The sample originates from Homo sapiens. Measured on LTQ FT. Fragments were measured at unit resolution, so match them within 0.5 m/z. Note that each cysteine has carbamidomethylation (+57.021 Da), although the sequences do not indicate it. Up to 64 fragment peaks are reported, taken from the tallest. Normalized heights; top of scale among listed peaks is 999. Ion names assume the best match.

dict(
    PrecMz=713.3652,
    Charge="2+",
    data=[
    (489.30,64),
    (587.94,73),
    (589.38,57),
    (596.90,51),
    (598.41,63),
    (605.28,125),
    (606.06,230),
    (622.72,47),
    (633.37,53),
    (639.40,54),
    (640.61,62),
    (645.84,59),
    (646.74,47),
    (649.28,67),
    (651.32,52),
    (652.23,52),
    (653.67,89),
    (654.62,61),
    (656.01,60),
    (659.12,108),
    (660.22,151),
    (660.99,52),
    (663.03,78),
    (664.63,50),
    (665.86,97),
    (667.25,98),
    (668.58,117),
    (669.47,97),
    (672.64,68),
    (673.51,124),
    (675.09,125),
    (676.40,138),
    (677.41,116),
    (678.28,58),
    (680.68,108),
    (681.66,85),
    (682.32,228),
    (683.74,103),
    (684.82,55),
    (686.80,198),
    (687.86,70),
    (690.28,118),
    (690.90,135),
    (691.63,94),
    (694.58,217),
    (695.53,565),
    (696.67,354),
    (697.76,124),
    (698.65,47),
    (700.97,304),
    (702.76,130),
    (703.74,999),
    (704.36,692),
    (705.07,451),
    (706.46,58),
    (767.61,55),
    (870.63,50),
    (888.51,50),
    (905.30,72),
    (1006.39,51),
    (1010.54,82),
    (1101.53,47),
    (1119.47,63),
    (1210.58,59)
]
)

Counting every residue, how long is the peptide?
Number of residues: 12.

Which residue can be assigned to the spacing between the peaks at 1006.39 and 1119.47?
The gap equals 113.08 and corresponds to leucine or isoleucine (L/I), which has a residue mass of 113.08.

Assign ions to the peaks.
767.61: y6; 1010.54: y8; 1210.58: y10; 606.06: y10++; 663.03: y11++; 659.12: b6; 905.30: b8; 1006.39: b9; 1119.47: b10; 888.51: b8-NH3; 1101.53: b10-H2O; 704.36: parent-H2O++

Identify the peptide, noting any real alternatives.
TNAENEFVTIK[Oxidation]K[Oxidation] 98%

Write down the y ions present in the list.
y6, y8, y10 and y11.

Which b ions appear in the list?
b6, b8, b9 and b10.